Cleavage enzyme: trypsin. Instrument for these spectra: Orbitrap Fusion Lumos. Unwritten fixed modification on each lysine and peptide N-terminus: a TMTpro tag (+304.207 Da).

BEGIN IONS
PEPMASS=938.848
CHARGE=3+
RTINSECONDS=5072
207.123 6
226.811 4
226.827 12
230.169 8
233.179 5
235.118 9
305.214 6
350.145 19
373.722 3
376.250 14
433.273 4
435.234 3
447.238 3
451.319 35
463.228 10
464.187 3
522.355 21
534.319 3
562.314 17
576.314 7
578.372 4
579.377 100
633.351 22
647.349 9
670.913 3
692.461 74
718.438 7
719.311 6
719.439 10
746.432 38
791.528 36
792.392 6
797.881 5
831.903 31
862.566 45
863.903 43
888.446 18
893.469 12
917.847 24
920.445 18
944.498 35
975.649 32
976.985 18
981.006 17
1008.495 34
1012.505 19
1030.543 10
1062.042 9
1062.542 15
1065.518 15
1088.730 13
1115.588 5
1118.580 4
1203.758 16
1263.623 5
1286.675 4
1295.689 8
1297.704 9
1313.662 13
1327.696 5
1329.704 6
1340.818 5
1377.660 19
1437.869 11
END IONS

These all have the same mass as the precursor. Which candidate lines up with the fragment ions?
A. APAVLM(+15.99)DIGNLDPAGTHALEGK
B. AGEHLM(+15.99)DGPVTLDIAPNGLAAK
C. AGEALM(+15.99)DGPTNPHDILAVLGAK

Candidate C. Matched b and y ions: 2 for A, 5 for B and 29 for C.

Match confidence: 0.99
Fragment assignments: 451.319 = y1, 522.355 = y2, 579.377 = y3, 692.461 = y4, 791.528 = y5, 862.566 = y6, 975.649 = y7, 1088.730 = y8, 1203.758 = y9, 1340.818 = y10, 670.913 = y10++, 1437.869 = y11, 719.439 = y11++, 376.250 = b1, 433.273 = b2, 562.314 = b3, 633.351 = b4, 746.432 = b5, 893.469 = b6, 1008.495 = b7, 1065.518 = b8, 1263.623 = b10, 1377.660 = b11, 863.903 = b14++, 920.445 = b15++, 976.985 = b16++, 1012.505 = b17++, 1062.042 = b18++, 1118.580 = b19++, 944.498 = b7-CH4SO, 1313.662 = b11-CH4SO, 797.881 = b13-NH3++, 534.319 = a3, 718.438 = a5, 207.123 = internal PH-CO, 235.118 = internal PH, 350.145 = internal PHD, 463.228 = internal PHDI, 464.187 = internal NPHD, 576.314 = internal PHDIL, 647.349 = internal PHDILA, 305.214 = cleaved tag, 1062.542 = b18++ M+1